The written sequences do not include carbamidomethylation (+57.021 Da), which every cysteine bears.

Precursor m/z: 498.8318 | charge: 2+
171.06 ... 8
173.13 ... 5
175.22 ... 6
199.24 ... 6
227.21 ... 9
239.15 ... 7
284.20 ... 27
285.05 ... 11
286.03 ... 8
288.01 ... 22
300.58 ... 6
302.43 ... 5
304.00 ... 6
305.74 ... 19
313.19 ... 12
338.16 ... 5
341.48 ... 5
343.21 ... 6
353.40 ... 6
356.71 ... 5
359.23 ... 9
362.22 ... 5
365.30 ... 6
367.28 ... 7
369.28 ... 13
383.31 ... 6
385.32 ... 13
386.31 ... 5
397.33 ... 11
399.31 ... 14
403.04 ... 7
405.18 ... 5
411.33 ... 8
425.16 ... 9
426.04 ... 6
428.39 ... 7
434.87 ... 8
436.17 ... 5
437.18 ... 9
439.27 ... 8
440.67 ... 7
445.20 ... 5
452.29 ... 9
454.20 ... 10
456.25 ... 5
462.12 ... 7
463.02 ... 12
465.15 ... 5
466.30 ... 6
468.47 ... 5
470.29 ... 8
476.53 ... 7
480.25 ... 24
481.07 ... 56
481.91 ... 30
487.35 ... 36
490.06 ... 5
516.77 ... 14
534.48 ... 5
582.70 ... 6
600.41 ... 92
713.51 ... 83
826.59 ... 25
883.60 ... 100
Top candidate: IGLLLQALR (99%)
Modified residues: none | Calculated mass: 995.6492 Da | Precursor mass error: -0.1 ppm | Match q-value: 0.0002
Marked peaks:
y8 883.60
y5 600.41
y6 713.51
y4 487.35
b3 284.20
y7 826.59
a4 369.28
b4 397.33
y3 359.23
y4-NH3 470.29
b2 171.06
y1 175.22

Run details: Sample conditions: run type: fraction series; organism: Candidatus Nanohaloarchaeum antarcticus with Halorubrum lacusprofundi (enrichment co-culture); material: cells (whole cell protein extract); extract: SDS-PAGE gel slice, in-gel trypsin digest; fraction: gel slice 95-175 kDa. Protease used: trypsin. Acquired on Orbitrap Fusion Lumos. Fragments were measured at unit resolution, so match them within 0.5 m/z.